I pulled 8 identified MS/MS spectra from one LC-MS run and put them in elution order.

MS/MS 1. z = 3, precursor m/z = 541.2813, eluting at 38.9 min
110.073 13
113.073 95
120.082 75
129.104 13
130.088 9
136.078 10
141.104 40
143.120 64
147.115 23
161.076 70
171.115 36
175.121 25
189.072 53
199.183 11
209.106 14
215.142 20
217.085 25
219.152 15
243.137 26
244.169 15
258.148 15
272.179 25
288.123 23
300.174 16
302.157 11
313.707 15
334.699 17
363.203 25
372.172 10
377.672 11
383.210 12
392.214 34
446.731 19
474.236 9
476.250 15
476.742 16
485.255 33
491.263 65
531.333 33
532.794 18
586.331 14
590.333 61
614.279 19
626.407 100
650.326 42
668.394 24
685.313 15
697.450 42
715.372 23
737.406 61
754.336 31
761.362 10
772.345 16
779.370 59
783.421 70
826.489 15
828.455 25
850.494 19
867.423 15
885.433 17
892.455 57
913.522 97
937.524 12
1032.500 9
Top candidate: AHYQNASLFVQTSR (prob. 99%)
Precursor mass error: +13.1 ppm | Backbone bonds with an ion: 10 of 13 | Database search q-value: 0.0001 | Observed mass: 1620.822 Da
Matched peaks: imm. H at 110.073 | imm. F at 120.082 | imm. Y at 136.078 | y1 at 175.121 | b2 at 209.106 | y3 at 363.203 | b3 at 372.172 | b7-H2O 2+ at 377.672 | y4-NH3 at 474.236 | y4 at 491.263 | y5 at 590.333 | b5 at 614.279 | b6 at 685.313 | y6 at 737.406 | b7-H2O at 754.336 | b7 at 772.345 | y7 at 850.494 | b8-H2O at 867.423 | b8 at 885.433 | y8 at 937.524 | b9 at 1032.500
Further peaks fit a co-eluting peptide: GMLENM(+15.99)LEK/2 at m/z 540.76, with y1 at 147.115 | b2 at 189.072 | b3 at 302.157 | y5 at 650.326 | y6 at 779.370 | y7 at 892.455

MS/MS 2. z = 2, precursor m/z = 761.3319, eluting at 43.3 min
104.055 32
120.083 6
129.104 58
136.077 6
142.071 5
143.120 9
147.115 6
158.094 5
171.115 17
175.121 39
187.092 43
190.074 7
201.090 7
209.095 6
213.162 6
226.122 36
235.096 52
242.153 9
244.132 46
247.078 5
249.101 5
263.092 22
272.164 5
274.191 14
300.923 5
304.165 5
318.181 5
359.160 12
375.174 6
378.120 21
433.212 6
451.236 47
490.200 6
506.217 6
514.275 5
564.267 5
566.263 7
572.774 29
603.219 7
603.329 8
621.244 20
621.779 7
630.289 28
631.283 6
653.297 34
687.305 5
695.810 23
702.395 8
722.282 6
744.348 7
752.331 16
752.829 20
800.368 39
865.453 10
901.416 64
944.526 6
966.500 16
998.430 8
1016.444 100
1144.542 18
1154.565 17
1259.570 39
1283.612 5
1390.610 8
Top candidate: MMDKDTFSDFER (prob. 99%)
Precursor mass error: +14.2 ppm | Backbone bonds with an ion: 11 of 11 | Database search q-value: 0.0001 | Observed mass: 1520.649 Da
Matched peaks: imm. M at 104.055 | imm. F at 120.083 | y1-NH3 at 158.094 | y1 at 175.121 | a2 at 235.096 | int. DK at 244.132 | int. MD at 247.078 | b2 at 263.092 | y2 at 304.165 | int. DKD at 359.160 | int. MDK at 375.174 | b3 at 378.120 | y3 at 451.236 | int. MDKD at 490.200 | b4 at 506.217 | y4 at 566.263 | y9 2+ at 572.774 | b5 at 621.244 | y10-NH3 2+ at 621.779 | y10 2+ at 630.289 | y5 at 653.297 | y11 2+ at 695.810 | precursor-H2O 2+ at 752.331 | precursor-H2O 2+ iso1 at 752.829 | y6 at 800.368 | y7 at 901.416 | y8-H2O at 998.430 | y8 at 1016.444 | y9 at 1144.542 | y10 at 1259.570 | y11 at 1390.610

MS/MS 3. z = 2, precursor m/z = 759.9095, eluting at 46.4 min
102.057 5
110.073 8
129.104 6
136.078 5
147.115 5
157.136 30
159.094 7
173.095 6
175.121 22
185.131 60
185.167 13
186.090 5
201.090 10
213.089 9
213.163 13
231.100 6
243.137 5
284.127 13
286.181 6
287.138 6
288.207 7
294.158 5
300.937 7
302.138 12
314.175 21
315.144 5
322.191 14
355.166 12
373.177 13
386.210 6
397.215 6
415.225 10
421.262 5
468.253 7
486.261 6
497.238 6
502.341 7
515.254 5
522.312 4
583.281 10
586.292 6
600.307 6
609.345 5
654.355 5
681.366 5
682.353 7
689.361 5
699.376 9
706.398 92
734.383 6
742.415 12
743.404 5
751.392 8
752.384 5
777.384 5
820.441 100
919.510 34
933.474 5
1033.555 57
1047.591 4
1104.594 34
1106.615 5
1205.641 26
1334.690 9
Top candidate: IAETANVNPSTVFR (prob. 99%)
Precursor mass error: +13.6 ppm | Backbone bonds with an ion: 12 of 13 | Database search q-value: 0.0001 | Observed mass: 1517.804 Da
Matched peaks: imm. E at 102.057 | a2 at 157.136 | int. TA at 173.095 | y1 at 175.121 | b2 at 185.131 | int. AN at 186.090 | int. AE at 201.090 | int. ET-H2O at 213.089 | int. ET at 231.100 | int. AET-H2O at 284.127 | a3 at 286.181 | int. TAN at 287.138 | int. AET at 302.138 | b3 at 314.175 | y2 at 322.191 | int. AETA at 373.177 | int. TANV at 386.210 | b4-H2O at 397.215 | b4 at 415.225 | y3 at 421.262 | b5-H2O at 468.253 | b5 at 486.261 | y4 at 522.312 | b6-NH3 at 583.281 | b6 at 600.307 | y5 at 609.345 | b7-H2O at 681.366 | b7-NH3 at 682.353 | b7 at 699.376 | y6 at 706.398 | precursor-NH3 2+ at 751.392 | y7 at 820.441 | y8 at 919.510 | y9 at 1033.555 | y10 at 1104.594 | y11 at 1205.641 | y12 at 1334.690

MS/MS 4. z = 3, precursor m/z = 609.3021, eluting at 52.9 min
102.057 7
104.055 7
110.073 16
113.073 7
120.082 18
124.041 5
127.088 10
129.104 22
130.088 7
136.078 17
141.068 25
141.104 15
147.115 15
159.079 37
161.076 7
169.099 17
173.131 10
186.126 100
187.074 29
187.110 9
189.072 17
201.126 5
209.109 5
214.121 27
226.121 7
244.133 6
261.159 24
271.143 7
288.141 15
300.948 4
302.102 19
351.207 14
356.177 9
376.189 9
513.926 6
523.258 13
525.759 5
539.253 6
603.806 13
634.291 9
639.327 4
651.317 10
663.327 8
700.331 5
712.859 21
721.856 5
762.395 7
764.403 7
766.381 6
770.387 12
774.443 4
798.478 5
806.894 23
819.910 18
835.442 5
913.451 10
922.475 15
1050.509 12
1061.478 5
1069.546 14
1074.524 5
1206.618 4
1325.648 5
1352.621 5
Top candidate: NVGMVFQHFNLYDNK (prob. 99%)
Precursor mass error: +12.4 ppm | Backbone bonds with an ion: 11 of 14 | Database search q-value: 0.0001 | Observed mass: 1824.884 Da
Matched peaks: imm. M at 104.055 | imm. H at 110.073 | imm. F at 120.082 | y1-H2O at 129.104 | y1-NH3 at 130.088 | imm. Y at 136.078 | y1 at 147.115 | int. GM-CO at 161.076 | a2 at 186.126 | int. GM at 189.072 | b2 at 214.121 | y2-NH3 at 244.133 | y2 at 261.159 | b3 at 271.143 | int. VGM at 288.141 | y3 at 376.189 | y8 2+ at 525.759 | y4 at 539.253 | y10 2+ at 663.327 | y11 2+ at 712.859 | y6 at 766.381 | y13 2+ at 806.894 | b8 at 913.451 | y8 at 1050.509 | y10 at 1325.648

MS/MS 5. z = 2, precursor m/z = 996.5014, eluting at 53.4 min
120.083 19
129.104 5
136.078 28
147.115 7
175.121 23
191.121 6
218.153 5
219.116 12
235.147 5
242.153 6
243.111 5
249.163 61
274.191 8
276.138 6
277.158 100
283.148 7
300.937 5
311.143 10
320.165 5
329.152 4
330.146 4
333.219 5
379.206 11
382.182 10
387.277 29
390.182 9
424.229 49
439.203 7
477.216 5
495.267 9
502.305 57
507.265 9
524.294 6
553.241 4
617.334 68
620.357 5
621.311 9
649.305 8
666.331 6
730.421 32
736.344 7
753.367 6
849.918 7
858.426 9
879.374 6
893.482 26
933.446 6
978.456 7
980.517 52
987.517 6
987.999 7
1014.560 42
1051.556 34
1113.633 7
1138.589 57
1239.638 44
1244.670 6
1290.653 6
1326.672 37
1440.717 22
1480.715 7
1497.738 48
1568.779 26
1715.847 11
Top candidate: VYGADGGQMVPEAVDAVVSK (prob. 90%)
Precursor mass error: +10.7 ppm | Backbone bonds with an ion: 6 of 19 | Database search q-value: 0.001 | Observed mass: 1990.988 Da
Matched peaks: y1-H2O at 129.104 | imm. Y at 136.078 | y1 at 147.115 | a2 at 235.147 | b3 at 320.165 | y3 at 333.219 | b9 at 879.374 | b10 at 978.456 | precursor-NH3 2+ at 987.999 | y10 at 1014.560 | y11 at 1113.633 | y12 at 1244.670

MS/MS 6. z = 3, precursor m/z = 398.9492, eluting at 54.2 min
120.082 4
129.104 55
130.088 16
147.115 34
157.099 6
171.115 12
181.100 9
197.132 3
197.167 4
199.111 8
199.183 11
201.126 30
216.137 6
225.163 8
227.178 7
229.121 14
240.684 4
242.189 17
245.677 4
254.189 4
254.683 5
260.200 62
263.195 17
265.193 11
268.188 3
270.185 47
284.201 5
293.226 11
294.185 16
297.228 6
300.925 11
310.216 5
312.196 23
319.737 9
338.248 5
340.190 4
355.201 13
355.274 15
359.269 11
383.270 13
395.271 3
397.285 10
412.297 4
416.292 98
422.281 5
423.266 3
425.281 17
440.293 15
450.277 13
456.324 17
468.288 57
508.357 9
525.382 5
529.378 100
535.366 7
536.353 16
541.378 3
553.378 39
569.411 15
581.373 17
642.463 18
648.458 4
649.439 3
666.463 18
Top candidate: IKPTLILGVLK (prob. 99%)
Precursor mass error: +12.2 ppm | Backbone bonds with an ion: 9 of 10 | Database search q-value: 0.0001 | Observed mass: 1193.826 Da
Matched peaks: y1-H2O at 129.104 | y1-NH3 at 130.088 | y1 at 147.115 | int. GV at 157.099 | int. LG at 171.115 | int. PT-H2O at 181.100 | int. PT at 199.111 | int. LI-CO at 199.183 | b2-NH3 at 225.163 | int. LI at 227.178 | b2 at 242.189 | y2 at 260.200 | y5 2+ at 265.193 | b5-H2O 2+ at 268.188 | int. LGV at 270.185 | int. ILG at 284.201 | int. PTL-H2O at 294.185 | int. PTL at 312.196 | y3 at 359.269 | int. ILGV at 383.270 | int. LILG at 397.285 | a4 at 412.297 | y4 at 416.292 | b4-H2O at 422.281 | b4-NH3 at 423.266 | int. PTLI at 425.281 | b4 at 440.293 | a5 at 525.382 | y5 at 529.378 | b5-H2O at 535.366 | b5-NH3 at 536.353 | y10 2+ at 541.378 | b5 at 553.378 | y6 at 642.463 | b6-H2O at 648.458 | b6-NH3 at 649.439 | b6 at 666.463

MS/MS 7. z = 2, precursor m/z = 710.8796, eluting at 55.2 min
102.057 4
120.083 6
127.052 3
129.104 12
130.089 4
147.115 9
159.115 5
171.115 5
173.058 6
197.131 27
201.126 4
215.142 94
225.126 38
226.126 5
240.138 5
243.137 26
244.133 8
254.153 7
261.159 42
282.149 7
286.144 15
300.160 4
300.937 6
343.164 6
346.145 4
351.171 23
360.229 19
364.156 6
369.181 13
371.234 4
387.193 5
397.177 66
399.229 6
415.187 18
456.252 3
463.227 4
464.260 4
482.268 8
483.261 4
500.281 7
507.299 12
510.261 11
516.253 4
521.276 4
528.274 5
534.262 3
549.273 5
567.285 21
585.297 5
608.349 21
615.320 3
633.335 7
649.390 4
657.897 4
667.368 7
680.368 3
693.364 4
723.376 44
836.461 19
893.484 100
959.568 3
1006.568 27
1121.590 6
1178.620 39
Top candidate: ELGDLGIDTFVNK (prob. 99%)
Precursor mass error: +14.1 ppm | Backbone bonds with an ion: 11 of 12 | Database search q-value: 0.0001 | Observed mass: 1419.745 Da
Matched peaks: a1 at 102.057 | imm. F at 120.083 | y1-H2O at 129.104 | y1-NH3 at 130.089 | y1 at 147.115 | int. LG at 171.115 | int. GD at 173.058 | a2 at 215.142 | b2-H2O at 225.126 | b2 at 243.137 | y2-NH3 at 244.133 | y2 at 261.159 | b3-H2O at 282.149 | int. LGD at 286.144 | b3 at 300.160 | int. GDLG at 343.164 | int. DTF-H2O at 346.145 | y3 at 360.229 | int. DTF at 364.156 | a4 at 387.193 | b4-H2O at 397.177 | int. LGDL at 399.229 | b4 at 415.187 | int. DTFV at 463.227 | a5 at 500.281 | y4 at 507.299 | b5-H2O at 510.261 | b5 at 528.274 | b6-H2O at 567.285 | b6 at 585.297 | y5 at 608.349 | b7-H2O at 680.368 | y6 at 723.376 | y7 at 836.461 | y8 at 893.484 | y9 at 1006.568 | y10 at 1121.590 | y11 at 1178.620

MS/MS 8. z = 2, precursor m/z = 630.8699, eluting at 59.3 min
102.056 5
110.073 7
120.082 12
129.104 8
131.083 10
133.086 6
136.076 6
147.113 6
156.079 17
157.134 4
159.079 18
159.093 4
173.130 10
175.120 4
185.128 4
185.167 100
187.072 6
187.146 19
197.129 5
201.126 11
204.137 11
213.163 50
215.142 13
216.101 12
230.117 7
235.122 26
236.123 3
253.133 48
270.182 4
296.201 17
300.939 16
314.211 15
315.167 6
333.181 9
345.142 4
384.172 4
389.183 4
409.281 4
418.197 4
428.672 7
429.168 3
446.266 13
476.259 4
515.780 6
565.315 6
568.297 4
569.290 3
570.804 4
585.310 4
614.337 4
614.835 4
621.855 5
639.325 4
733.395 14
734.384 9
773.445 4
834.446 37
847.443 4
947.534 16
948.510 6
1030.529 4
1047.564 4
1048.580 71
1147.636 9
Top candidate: IVTLTTWLEGK (prob. 99%)
Precursor mass error: +10.1 ppm | Backbone bonds with an ion: 8 of 10 | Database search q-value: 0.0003 | Observed mass: 1259.725 Da
Matched peaks: imm. E at 102.056 | y1-H2O at 129.104 | y1 at 147.113 | int. EG-CO at 159.079 | imm. W at 159.093 | int. VT-CO at 173.130 | a2 at 185.167 | int. EG at 187.072 | int. TL-CO at 187.146 | int. TL-H2O at 197.129 | int. VT at 201.126 | y2 at 204.137 | b2 at 213.163 | int. TL at 215.142 | b3-H2O at 296.201 | b3 at 314.211 | y3-H2O at 315.167 | y3 at 333.181 | y4 at 446.266 | y5-H2O at 614.337 | y6 at 733.395 | y7 at 834.446 | y8 at 947.534 | y9 at 1048.580

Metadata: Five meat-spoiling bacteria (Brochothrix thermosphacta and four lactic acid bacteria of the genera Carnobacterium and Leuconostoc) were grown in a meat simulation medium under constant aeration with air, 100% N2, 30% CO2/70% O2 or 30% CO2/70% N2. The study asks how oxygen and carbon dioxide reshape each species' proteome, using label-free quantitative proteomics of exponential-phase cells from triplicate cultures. Recorded for this sample: material: bacterial cells; medium: meat simulation medium; time: exponential growth phase. Digestion: trypsin. Spectra were acquired by HCD fragmentation; the instrument was Q Exactive HF-X.